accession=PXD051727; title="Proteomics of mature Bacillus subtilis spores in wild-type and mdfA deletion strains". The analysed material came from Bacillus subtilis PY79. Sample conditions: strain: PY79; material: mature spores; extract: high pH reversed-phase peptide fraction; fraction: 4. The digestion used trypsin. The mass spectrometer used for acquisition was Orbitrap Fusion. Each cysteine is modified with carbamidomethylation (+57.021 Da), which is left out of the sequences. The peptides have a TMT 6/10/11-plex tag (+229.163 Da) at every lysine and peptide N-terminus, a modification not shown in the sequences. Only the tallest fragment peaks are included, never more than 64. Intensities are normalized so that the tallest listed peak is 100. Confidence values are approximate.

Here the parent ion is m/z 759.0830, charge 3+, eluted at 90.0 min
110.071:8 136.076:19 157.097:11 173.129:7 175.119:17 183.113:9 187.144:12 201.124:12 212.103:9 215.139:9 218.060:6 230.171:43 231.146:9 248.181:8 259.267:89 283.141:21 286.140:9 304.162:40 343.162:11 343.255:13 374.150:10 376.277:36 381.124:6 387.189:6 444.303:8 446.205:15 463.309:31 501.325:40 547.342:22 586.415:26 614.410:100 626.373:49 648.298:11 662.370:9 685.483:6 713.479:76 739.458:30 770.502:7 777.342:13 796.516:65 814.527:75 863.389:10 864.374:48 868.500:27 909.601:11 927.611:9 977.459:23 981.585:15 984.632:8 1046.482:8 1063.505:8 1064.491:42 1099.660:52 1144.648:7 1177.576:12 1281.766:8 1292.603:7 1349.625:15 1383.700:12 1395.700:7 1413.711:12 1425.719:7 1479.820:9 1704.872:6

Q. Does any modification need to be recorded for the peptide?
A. No reportable modification.

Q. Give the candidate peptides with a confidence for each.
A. LTGIVTLGDLSLSEQTNER (confidence 99%)

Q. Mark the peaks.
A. 614.410 (b4); 713.479 (b5); 814.527 (b6); 796.516 (b6-H2O); 1099.660 (b9); 230.171 (whole tag); 501.325 (b3); 304.162 (y2); 586.415 (a4); 175.119 (y1); 343.255 (b1); 187.144 (int. TL-CO); 201.124 (int. VT); 909.601 (b7-H2O); 863.389 (y7); 183.113 (int. VT-H2O); 215.139 (int. TL); 286.140 (int. LGD); 927.611 (b7); 1063.505 (y9); 444.303 (b2); 1046.482 (y9-NH3); 1281.766 (b11-H2O); 984.632 (b8); 173.129 (int. VT-CO); 387.189 (int. TLGD); 685.483 (a5)

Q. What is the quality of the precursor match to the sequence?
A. The theoretical m/z is 759.0829, which gives an error of +0.1 ppm.

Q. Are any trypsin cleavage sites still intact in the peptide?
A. It has none.

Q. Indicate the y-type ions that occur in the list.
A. y1, y2, y7 and y9.